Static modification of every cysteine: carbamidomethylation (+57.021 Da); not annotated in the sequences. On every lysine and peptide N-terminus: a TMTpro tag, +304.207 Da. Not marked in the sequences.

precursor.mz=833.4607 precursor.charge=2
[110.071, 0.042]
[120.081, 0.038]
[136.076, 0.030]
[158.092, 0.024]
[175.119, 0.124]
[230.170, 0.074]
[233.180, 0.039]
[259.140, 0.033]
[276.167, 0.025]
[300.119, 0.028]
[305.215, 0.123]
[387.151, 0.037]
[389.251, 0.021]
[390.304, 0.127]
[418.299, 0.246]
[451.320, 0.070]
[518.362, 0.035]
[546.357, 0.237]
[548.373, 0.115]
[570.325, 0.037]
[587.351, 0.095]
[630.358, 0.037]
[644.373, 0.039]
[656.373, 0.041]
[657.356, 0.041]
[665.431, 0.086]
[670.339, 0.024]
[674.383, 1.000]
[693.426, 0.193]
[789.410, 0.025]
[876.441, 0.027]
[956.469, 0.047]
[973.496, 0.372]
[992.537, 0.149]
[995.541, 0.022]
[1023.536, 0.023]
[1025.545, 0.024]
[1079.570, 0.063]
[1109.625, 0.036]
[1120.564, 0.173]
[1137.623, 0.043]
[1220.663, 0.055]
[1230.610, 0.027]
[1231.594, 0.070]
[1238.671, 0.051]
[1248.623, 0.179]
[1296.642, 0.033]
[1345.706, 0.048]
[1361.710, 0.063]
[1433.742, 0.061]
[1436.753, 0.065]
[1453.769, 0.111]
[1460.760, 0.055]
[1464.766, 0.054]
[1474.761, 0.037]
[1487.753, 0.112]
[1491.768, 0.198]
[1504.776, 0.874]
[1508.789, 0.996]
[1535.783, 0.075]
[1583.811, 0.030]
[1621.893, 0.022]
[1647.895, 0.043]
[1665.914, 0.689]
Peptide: LQFPSDSPTLTR [0.99]
PTMs: only the fixed ones | Chemical formula: C68[13C]7H121N17[15N]2O23 | Mass error: +0.6 ppm | Explained intensity: 55% | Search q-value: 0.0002 | Residues the ladder does not order: P8-T9
Ion assignments: y6 (674.383), precursor (1665.914), y9 (973.496), b1 (418.299), b2 (546.357), b3 (693.426), y11 (1248.623), y10 (1120.564), b6 (992.537), a1 (390.304), y1 (175.119), intact tag (305.215), y5 (587.351), a3 (665.431), y11-NH3 (1231.594), b7 (1079.570), y9-NH3 (956.469), y6-H2O (656.373), y6-NH3 (657.356), immonium F (120.081), internal-PSDS (387.151), y5-NH3 (570.325), a2 (518.362), y2-NH3 (259.140), internal-PSD (300.119), y11-H2O (1230.610), y8 (876.441), y7 (789.410), y2 (276.167), y1-NH3 (158.092), y3 (389.251)

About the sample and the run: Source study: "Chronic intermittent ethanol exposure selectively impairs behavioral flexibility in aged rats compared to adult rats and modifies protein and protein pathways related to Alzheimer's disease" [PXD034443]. Organism of origin: Rattus norvegicus. The proteins were cleaved with trypsin. Analysis was carried out on Q Exactive HF.